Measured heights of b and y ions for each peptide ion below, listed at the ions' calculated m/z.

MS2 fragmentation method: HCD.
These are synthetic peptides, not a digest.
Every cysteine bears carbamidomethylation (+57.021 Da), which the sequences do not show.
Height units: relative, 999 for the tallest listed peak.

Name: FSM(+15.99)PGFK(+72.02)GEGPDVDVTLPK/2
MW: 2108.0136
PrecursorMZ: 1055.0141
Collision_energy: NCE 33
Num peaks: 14
147.113 152 y1
244.166 999 y2
357.250 171 y3
382.143 121 b3
458.297 139 y4
535.237 158 b9^2
557.366 206 y5
672.393 64 y6
771.461 72 y7
826.369 331 b15^2
883.402 175 b7
1040.562 178 y10
1226.626 382 y12
1426.742 145 y13

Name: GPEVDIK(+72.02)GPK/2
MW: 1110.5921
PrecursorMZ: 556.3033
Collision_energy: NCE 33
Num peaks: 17
147.113 117 y1
155.081 636 b2
244.166 146 y2
284.124 605 b3
301.187 491 y3
365.211 5 y6^2
383.193 53 b4
414.745 5 y7^2
498.219 45 b5
501.303 310 y4
527.793 214 y9^2
611.304 18 b6
614.387 287 y5
729.414 999 y6
811.420 11 b7
828.483 868 y7
957.525 686 y8

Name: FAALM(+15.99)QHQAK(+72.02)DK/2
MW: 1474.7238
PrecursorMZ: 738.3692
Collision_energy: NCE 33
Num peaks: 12
147.113 292 y1
219.113 715 b2
262.140 622 y2
290.150 999 b3
462.256 405 y3
533.293 391 y4
629.316 437 y10^2
661.352 366 y5
664.835 263 y11^2
798.410 618 y6
926.469 403 y7
1073.504 313 y8

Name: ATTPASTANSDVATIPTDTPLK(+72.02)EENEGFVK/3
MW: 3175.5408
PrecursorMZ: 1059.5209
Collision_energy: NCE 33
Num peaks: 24
147.113 233 y1
173.092 50 b2
246.181 173 y2
371.193 76 b4
393.250 74 y3
450.271 240 y4
579.314 88 y5
630.309 70 b7
681.351 318 y11^2
693.357 203 y6
815.389 88 b9
822.399 370 y7
888.439 254 y15^2
951.442 553 y8
1017.448 226 b11
1116.517 155 b12
1151.558 435 y9
1264.642 141 y10
1288.602 84 b14
1361.695 999 y11
1462.742 181 y12
1577.769 135 y13
1678.817 75 y14
1775.870 664 y15

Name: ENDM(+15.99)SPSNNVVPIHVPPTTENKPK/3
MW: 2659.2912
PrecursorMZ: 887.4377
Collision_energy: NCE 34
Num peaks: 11
147.113 124 y1
244.166 145 y2
359.120 70 b3
486.303 101 y4
506.277 146 y9^2
729.409 91 y13^2
914.494 73 y8
1011.547 999 y9
1034.563 170 y19^2
1110.615 102 y10
1457.811 294 y13

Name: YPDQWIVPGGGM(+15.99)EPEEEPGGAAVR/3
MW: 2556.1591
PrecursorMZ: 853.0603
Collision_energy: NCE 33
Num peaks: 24
175.119 98 y1
261.123 12 b2
274.187 19 y2
314.182 115 y7^2
345.224 28 y3
376.150 19 b3
416.262 23 y4
473.283 42 y5
504.209 46 b4
530.305 94 y6
556.273 281 y11^2
627.357 949 y7
690.288 100 b5
756.400 215 y8
803.372 174 b6
885.442 280 y9
902.441 370 b7
1014.485 116 y10
1056.515 15 b9
1111.538 999 y11
1113.536 115 b10
1170.558 154 b11
1240.580 68 y12
1543.689 14 b14

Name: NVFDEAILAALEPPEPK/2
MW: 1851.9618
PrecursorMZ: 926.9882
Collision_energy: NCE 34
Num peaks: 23
147.113 55 y1
214.119 160 b2
244.166 157 y2
361.187 61 b3
373.208 18 y3
470.261 87 y4
476.214 30 b4
567.314 999 y5
605.257 30 b5
676.294 76 b6
696.356 52 y6
789.378 32 b7
809.440 61 y7
880.477 107 y8
902.462 24 b8
951.515 141 y9
973.499 21 b9
1064.599 168 y10
1177.683 69 y11
1248.720 35 y12
1377.762 15 y13
1492.789 22 y14
1639.858 25 y15

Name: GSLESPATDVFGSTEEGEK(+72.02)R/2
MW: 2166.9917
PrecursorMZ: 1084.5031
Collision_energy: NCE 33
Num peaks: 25
175.119 153 y1
258.145 77 b3
375.235 209 y2
387.187 107 b4
474.219 78 b5
561.299 288 y4
571.272 92 b6
606.281 31 y10^2
642.309 41 b7
690.342 186 y5
819.384 120 y6
847.897 111 y15^2
891.413 24 y16^2
920.432 207 y7
957.452 39 b10
1007.464 236 y8
1064.485 876 y9
1211.554 999 y10
1310.622 403 y11
1425.649 342 y12
1526.697 334 y13
1597.734 115 y14
1694.787 602 y15
1781.819 135 y16
1910.861 26 y17

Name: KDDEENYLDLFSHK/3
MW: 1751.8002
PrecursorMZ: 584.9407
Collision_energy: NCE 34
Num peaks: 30
147.113 89 y1
244.129 52 b2
259.640 13 y4^2
284.172 291 y2
309.124 15 b5^2
316.182 44 y5^2
359.156 69 b3
366.146 14 b6^2
371.204 312 y3
373.695 32 y6^2
430.237 24 y7^2
447.677 28 b7^2
488.199 109 b4
511.769 11 y8^2
518.272 372 y4
568.790 6 y9^2
617.241 224 b5
631.356 339 y5
633.312 5 y10^2
731.284 678 b6
746.383 999 y6
812.860 8 y13^2
859.467 355 y7
894.348 467 b7
1007.432 28 b8
1022.531 54 y8
1122.459 144 b9
1136.573 26 y9
1235.543 14 b10
1265.616 6 y10

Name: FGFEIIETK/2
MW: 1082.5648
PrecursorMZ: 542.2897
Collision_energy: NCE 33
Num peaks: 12
147.113 350 y1
205.097 711 b2
248.160 718 y2
352.166 149 b3
377.203 389 y3
440.245 52 y7^2
481.208 129 b4
490.287 851 y4
603.371 730 y5
732.414 726 y6
879.482 449 y7
936.504 999 y8

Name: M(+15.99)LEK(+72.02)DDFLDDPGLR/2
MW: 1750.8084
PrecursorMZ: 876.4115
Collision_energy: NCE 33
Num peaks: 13
175.119 102 y1
261.127 156 b2
390.169 135 b3
442.277 999 y4
484.207 15 b7^2
557.304 79 y5
672.331 59 y6
785.415 62 y7
932.484 92 y8
1047.510 82 y9
1162.537 159 y10
1362.654 120 y11
1491.696 46 y12

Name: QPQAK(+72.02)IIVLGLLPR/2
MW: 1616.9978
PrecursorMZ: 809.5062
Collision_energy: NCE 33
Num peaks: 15
175.119 234 y1
226.119 137 b2
272.172 389 y2
354.177 60 b3
385.256 128 y3
425.214 334 b4
498.340 44 y4
555.361 390 y5
668.445 330 y6
767.514 541 y7
880.598 999 y8
993.682 964 y9
1193.798 450 y10
1264.835 355 y11
1392.894 548 y12